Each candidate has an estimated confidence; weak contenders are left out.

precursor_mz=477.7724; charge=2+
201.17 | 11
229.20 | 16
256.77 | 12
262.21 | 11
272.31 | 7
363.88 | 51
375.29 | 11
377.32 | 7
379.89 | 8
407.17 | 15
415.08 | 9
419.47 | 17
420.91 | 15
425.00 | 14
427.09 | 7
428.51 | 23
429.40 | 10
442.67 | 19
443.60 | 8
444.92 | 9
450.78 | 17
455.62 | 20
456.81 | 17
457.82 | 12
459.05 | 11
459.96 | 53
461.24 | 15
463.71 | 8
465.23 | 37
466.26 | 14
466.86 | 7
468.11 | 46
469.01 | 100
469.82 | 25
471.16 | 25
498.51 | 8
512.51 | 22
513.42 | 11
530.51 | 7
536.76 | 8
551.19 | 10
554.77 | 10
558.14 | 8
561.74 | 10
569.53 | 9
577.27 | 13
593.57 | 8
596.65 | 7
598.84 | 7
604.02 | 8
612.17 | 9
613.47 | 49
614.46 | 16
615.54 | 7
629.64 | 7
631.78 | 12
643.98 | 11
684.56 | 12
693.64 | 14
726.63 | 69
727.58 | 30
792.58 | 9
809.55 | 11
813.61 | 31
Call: VEITHISR (prob. 99%)
PTMs: none; Matched intensity: 37%; Bond coverage: 6 of 7
Peak assignments:
201.17 | 11 [unassigned]
229.20 | 16 [b2+]
256.77 | 12 [unassigned]
262.21 | 11 [y2+]
272.31 | 7 [unassigned]
363.88 | 51 [y6++]
375.29 | 11 [y3+]
377.32 | 7 [unassigned]
379.89 | 8 [unassigned]
407.17 | 15 [unassigned]
415.08 | 9 [unassigned]
419.47 | 17 [unassigned]
420.91 | 15 [unassigned]
425.00 | 14 [unassigned]
427.09 | 7 [unassigned]
428.51 | 23 [y7++]
429.40 | 10 [unassigned]
442.67 | 19 [unassigned]
443.60 | 8 [unassigned]
444.92 | 9 [unassigned]
450.78 | 17 [unassigned]
455.62 | 20 [unassigned]
456.81 | 17 [unassigned]
457.82 | 12 [unassigned]
459.05 | 11 [unassigned]
459.96 | 53 [unassigned]
461.24 | 15 [unassigned]
463.71 | 8 [unassigned]
465.23 | 37 [unassigned]
466.26 | 14 [unassigned]
466.86 | 7 [unassigned]
468.11 | 46 [unassigned]
469.01 | 100 [prec-H2O++]
469.82 | 25 [unassigned]
471.16 | 25 [unassigned]
498.51 | 8 [unassigned]
512.51 | 22 [y4+]
513.42 | 11 [unassigned]
530.51 | 7 [unassigned]
536.76 | 8 [unassigned]
551.19 | 10 [unassigned]
554.77 | 10 [unassigned]
558.14 | 8 [unassigned]
561.74 | 10 [unassigned]
569.53 | 9 [unassigned]
577.27 | 13 [unassigned]
593.57 | 8 [unassigned]
596.65 | 7 [unassigned]
598.84 | 7 [unassigned]
604.02 | 8 [unassigned]
612.17 | 9 [unassigned]
613.47 | 49 [y5+]
614.46 | 16 [y5+ 13C]
615.54 | 7 [unassigned]
629.64 | 7 [unassigned]
631.78 | 12 [unassigned]
643.98 | 11 [unassigned]
684.56 | 12 [unassigned]
693.64 | 14 [b6+]
726.63 | 69 [y6+]
727.58 | 30 [y6+ 13C]
792.58 | 9 [unassigned]
809.55 | 11 [unassigned]
813.61 | 31 [unassigned]

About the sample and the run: The sample was sourced from Selaginella moellendorffii. Experimental condition: run type: fraction series; material: green tissue; extract: native protein extract, size exclusion chromatography; fraction: SEC fraction 03. Protease used: trypsin. Data acquired on Orbitrap Fusion Lumos. Fragment m/z values are accurate only to about 0.5.